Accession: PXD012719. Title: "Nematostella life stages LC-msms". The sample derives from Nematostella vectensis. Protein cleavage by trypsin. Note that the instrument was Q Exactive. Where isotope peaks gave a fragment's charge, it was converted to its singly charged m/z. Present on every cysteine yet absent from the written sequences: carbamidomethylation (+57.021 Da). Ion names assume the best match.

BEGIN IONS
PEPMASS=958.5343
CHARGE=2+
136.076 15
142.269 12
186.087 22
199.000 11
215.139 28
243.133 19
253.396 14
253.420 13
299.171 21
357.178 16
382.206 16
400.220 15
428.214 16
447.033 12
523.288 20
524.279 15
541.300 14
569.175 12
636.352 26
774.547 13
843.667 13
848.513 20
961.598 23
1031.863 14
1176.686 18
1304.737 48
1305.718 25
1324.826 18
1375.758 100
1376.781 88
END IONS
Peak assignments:
- y6, 636.352
- y8, 848.513
- y9, 961.598
- y12, 1304.737
- y13, 1375.758
- b2, 243.133
- b4, 428.214
- b5, 541.300
- b5-H2O, 523.288
- b5-NH3, 524.279
- a2, 215.139
- a4, 400.220
- internal AN, 186.087
- internal LAN, 299.171
Top candidate: ELANIAEDVIIVTSSLTK
Estimated probability: 90%
Modified residues: none
Calculated mass: 1915.0514 Da
Share of listed intensity explained: 55%
Source protein: Coatomer subunit gamma (NEMVEDRAFT_v1g186367, A7S6Q5)
Residues: 94-111
Species: Nematostella vectensis
Residues whose order the peaks leave open: E1-L2, A3-N4, E7-V9, I11-V12, T13-K18